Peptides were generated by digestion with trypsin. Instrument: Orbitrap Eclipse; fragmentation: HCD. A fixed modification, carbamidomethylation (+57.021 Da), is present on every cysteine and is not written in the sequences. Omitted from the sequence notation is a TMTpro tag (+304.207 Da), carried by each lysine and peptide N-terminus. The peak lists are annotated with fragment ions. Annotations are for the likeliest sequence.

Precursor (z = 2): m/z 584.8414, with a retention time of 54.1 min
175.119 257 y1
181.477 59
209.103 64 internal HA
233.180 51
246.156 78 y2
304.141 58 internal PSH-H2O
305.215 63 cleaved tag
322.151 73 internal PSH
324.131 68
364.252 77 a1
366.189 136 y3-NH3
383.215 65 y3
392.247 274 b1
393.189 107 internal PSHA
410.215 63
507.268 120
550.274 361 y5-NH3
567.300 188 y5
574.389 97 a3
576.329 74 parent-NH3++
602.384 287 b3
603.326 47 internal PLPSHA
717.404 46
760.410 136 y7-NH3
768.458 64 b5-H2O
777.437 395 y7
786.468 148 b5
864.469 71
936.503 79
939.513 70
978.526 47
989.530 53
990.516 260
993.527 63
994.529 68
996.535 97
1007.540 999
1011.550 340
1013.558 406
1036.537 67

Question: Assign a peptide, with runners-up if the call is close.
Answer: SPLPSHAR, 99%

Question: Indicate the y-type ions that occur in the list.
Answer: y1, y2, y3, y5 and y7.